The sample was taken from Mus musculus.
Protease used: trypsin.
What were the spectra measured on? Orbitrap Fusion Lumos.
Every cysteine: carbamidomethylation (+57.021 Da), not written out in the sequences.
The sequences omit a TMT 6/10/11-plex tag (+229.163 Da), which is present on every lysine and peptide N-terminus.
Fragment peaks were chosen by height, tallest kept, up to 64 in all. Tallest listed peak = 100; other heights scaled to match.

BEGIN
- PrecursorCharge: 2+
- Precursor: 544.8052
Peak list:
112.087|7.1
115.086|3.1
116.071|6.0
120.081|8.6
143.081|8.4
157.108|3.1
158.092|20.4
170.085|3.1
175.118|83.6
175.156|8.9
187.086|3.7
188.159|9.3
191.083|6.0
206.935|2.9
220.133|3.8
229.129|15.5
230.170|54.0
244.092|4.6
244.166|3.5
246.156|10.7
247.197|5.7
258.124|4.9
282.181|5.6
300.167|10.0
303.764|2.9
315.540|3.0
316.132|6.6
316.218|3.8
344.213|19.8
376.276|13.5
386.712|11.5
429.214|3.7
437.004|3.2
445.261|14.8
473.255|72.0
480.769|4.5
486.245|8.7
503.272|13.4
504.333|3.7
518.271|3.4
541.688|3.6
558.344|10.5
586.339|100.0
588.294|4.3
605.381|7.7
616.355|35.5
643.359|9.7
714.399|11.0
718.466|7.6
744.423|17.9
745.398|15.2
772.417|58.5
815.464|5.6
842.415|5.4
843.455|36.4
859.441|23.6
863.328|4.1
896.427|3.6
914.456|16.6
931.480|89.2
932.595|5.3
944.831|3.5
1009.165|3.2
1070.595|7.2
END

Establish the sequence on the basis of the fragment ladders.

With a charge of 2+, the precursor at m/z 544.8052 amounts to 1087.596 Da as a neutral molecule.

From the C-terminus, the y series, with water plus one proton (19.018) as its origin:
y1 175.118: +156.100 = R
y2 246.156: +71.038 = A
y4 503.272: +257.116 = a gap (could be A + W, or E + Q, in either order)
y5 616.355: +113.083 = L/I
y6 745.398: +129.043 = E
Between the last y ion and the whole peptide (MH+): 343.21 = N with the terminal +229.16

Series: b; read from: N-terminus; start: a proton (1.007):
b1 344.213: +343.206 = N with the terminal +229.16
b2 473.255: +129.042 = E
b3 586.339: +113.084 = L/I
b4 772.417: +186.078 = W
b5 843.455: +71.038 = A
Remaining mass between the last b ion and MH+ - H2O: 227.14 = a gap (could be A + R, or L/I + N, or Q + V, in either order)

NELWAAR is the matched peptide, and its calculated mass is 1087.598 Da. Caveat: nothing in these steps tells L from I.

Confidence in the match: 0.99
Fragment annotation:
* 175.118 = y1 +R
* 246.156 = y2 +A
* 503.272 = y4 +WA
* 616.355 = y5 +L
* 745.398 = y6 +E
* 344.213 = b1 +N
* 473.255 = b2 +E
* 586.339 = b3 +L
* 772.417 = b4 +W
* 843.455 = b5 +A
* 157.108 = y1-H2O
* 158.092 = y1-NH3
* 229.129 = y2-NH3
* 300.167 = y3-NH3
* 486.245 = y4-NH3
* 316.218 = a1
* 445.261 = a2
* 558.344 = a3
* 744.423 = a4
* 815.464 = a5
* 115.086 = internal-AA-CO
* 143.081 = internal-AA
* 258.124 = internal-WA
* 429.214 = internal-ELW
* 112.087 = Imm-R-NH3
* 230.170 = cleaved tag